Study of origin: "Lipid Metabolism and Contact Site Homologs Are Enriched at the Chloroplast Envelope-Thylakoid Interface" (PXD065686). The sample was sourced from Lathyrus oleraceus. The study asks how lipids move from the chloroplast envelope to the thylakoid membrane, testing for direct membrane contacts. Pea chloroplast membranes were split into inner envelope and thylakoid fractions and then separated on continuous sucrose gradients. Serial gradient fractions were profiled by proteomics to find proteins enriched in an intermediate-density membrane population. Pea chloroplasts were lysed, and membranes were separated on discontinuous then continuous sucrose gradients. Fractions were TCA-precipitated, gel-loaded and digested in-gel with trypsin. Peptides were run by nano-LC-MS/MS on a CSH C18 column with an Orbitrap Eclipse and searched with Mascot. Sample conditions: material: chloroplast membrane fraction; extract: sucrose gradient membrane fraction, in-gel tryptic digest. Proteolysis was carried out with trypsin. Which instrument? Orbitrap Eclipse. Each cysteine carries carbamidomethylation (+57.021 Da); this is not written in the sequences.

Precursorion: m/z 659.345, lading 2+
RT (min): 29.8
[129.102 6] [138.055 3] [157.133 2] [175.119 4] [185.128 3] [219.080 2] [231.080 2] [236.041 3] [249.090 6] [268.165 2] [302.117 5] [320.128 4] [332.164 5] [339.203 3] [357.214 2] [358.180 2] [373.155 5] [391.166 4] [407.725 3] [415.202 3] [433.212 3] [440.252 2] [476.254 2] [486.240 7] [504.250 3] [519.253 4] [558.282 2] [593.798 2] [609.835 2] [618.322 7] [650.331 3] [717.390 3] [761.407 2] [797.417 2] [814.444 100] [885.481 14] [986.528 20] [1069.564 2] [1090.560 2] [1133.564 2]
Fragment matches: a2 = 157.133 | y1 = 175.119 | b2 = 185.128 | int. AM[Oxidation] = 219.080 | int. M[Oxidation]T-18 = 231.080 | int. M[Oxidation]T = 249.090 | b3-64 = 268.165 | int. AM[Oxidation]T-18 = 302.117 | int. AM[Oxidation]T = 320.128 | b3 = 332.164 | int. AM[Oxidation]TA = 391.166 | y7^2 = 407.725 | b4-18 = 415.202 | b4 = 433.212 | b5-64 = 440.252 | a5 = 476.254 | b5-18 = 486.240 | b5 = 504.250 | y4 = 519.253 | y10-18^2 = 558.282 | y11-18^2 = 593.798 | y5 = 618.322 | y6 = 717.390 | y7-17 = 797.417 | y7 = 814.444 | y8 = 885.481 | y9 = 986.528 | y10-64 = 1069.564 | y10 = 1133.564
Suggested sequence: IAM[Oxidation]TAPVVTNER [confident]
Matched intensity: 87%
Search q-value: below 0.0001
Protein: SOUL heme-binding family protein (KIW84_076631, A0A9D4VYD1)
Neutral mass: 1316.675 Da